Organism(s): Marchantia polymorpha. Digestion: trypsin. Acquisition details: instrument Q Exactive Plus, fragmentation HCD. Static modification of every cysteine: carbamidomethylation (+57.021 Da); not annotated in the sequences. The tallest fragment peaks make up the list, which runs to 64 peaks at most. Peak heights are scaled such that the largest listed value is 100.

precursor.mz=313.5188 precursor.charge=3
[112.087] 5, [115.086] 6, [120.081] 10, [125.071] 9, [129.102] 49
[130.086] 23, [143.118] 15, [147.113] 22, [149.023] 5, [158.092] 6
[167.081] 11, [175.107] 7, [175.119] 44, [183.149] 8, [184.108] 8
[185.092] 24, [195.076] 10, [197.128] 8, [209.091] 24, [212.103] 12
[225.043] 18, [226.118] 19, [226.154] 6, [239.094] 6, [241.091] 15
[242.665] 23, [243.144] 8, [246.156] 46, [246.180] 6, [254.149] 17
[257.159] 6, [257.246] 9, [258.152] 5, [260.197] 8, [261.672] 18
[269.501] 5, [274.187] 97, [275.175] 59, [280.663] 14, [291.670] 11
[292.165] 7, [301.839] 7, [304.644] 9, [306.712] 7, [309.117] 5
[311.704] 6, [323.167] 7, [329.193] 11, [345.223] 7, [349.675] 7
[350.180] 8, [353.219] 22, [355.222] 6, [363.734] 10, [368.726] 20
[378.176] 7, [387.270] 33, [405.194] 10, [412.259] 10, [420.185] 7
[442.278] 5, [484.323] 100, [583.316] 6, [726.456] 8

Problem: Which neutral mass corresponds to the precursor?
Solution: 937.535 Da, calculated as (m/z − 1.00728) × 3.

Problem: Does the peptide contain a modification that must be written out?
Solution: No modifications to list.

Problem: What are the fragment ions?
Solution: y1 +R at 175.119; y2 +V at 274.187; y3 +I at 387.270; y4 +P at 484.323; y4^2 at 242.665; y5^2 +K at 306.712; y6 +N at 726.456; y6^2 at 363.734; y7^2 +P at 412.259; y7^3 at 275.175; y1-17 at 158.092; y2-17 at 257.159; y6-17^2 at 355.222; b2-18 at 195.076; b3-18 at 309.117; a2 at 185.092; immonium R-17 at 112.087

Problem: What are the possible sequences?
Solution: DPNKPIVR, 99%